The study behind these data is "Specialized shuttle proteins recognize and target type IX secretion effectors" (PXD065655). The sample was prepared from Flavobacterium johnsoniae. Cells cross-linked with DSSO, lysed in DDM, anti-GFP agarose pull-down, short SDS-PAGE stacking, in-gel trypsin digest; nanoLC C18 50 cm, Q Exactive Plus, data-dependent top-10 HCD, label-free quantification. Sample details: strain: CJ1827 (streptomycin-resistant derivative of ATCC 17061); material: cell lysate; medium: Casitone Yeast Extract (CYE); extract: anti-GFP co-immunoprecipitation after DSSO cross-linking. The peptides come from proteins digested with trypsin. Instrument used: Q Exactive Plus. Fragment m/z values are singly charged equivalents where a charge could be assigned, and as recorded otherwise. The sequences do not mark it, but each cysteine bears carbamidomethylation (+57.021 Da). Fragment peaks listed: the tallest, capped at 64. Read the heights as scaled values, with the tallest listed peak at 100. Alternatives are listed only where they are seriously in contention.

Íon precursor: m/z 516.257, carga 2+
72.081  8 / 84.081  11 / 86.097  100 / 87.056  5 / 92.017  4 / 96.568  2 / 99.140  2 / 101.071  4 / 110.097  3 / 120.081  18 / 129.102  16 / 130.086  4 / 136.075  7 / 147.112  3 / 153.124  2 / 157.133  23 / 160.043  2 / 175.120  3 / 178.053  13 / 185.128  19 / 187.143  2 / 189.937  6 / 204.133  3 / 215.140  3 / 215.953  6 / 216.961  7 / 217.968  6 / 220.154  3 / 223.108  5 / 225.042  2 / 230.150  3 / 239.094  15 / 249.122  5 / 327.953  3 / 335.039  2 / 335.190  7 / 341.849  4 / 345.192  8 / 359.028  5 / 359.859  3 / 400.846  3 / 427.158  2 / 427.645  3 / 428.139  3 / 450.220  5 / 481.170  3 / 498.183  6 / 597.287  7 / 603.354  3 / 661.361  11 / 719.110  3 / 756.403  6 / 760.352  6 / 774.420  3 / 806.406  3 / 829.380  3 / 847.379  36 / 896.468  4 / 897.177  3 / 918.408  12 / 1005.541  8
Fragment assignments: 84.081 = immonium K-NH3, 86.097 = immonium L/I, 120.081 = immonium F, 129.102 = y1-H2O, 130.086 = y1-NH3, 136.075 = immonium Y, 147.112 = y1, 157.133 = a2, 185.128 = b2, 335.190 = y3, 450.220 = y4, 597.287 = y5, 760.352 = y6, 829.380 = y7-H2O, 847.379 = y7, 918.408 = y8
Top hit: LASYFDTSK
Confidence in the match: weak, 50%
Other candidates: IASYFDTSK (weak, 50%)
The sequence fits with Ile and with Leu.
Neutral mass: 1030.499 Da